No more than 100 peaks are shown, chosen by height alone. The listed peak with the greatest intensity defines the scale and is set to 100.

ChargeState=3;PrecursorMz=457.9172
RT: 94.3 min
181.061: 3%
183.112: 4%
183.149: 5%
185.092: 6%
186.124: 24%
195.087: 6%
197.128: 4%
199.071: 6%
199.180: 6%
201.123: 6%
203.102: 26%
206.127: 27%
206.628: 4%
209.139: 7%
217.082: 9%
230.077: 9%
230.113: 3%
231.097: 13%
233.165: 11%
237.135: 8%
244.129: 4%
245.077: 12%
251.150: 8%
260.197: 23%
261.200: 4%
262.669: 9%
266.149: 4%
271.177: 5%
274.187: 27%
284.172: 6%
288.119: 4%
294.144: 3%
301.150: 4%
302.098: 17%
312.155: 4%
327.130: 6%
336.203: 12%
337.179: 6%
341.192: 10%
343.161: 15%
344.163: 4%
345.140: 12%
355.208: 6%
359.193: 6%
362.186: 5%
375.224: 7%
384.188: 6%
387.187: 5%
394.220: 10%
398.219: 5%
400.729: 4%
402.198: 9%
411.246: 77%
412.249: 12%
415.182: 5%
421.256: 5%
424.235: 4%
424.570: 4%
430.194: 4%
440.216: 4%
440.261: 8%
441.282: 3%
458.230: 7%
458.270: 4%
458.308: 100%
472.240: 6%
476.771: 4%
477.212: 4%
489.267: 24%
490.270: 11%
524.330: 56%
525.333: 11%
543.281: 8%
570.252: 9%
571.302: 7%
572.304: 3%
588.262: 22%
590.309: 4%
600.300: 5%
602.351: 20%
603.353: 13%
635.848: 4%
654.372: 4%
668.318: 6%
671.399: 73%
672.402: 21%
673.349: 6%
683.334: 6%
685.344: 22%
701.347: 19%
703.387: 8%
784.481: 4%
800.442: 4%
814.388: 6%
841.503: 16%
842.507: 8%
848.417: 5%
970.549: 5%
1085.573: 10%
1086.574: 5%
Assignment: TGKDEGIFLHVR (confidence 99%)
Theoretical neutral mass: 1370.7306 Da | Intensity explained: 54% | Protein: Hydrolase, haloacid dehalogenase-like family (CT1315, Q8KCU5) | Protein's organism: Chlorobaculum tepidum | Observed mass: 1370.730 Da | Order not shown by the fragments: G2-K3, V11-R12
Identified fragments:
| m/z | ion |
|---|---|
| 411.246 | y3 |
| 671.399 | y5 |
| 524.330 | y4 |
| 206.127 | y3++ |
| 274.187 | y2 |
| 186.124 | internal GK |
| 588.262 | b6 |
| 672.402 | y5 13C |
| 701.347 | b7 |
| 302.098 | internal DEG |
| 841.503 | y7 |
| 412.249 | y3 13C |
| 245.077 | internal DE |
| 336.203 | y5++ |
| 525.333 | y4 13C |
| 394.220 | y3-NH3 |
| 1085.573 | y9 |
| 402.198 | b4 |
| 217.082 | internal DE-CO |
| 570.252 | b6-H2O |
| 262.669 | y4++ |
| 251.150 | internal LH |
| 237.135 | internal HV |
| 842.507 | y7 13C |
| 209.139 | internal HV-CO |
| 683.334 | b7-H2O |
| 673.349 | a7 |
| 384.188 | b4-H2O |
| 398.219 | internal FLH |
| 421.256 | y7++ |
| 1086.574 | y9 13C |
| 415.182 | internal DEGI |
| 848.417 | b8 |
| 970.549 | y8 |
| 784.481 | y6 |
| 430.194 | internal GKDE |
| 590.309 | b11-H2O++ |
| 654.372 | y5-NH3 |
| 424.235 | y11+++ |
| 206.628 | y3++ 13C |
| 424.570 | y11+++ 13C |
| 301.150 | internal GKD |
| 635.848 | y11++ |
| 244.129 | internal KD |
| 476.771 | y8-H2O++ |

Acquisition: Source species: Chlorobaculum tepidum TLS. The sample: material: whole cell lysate; time: 20 hours post incubation. Enzyme used for proteolysis: trypsin. These are HCD spectra.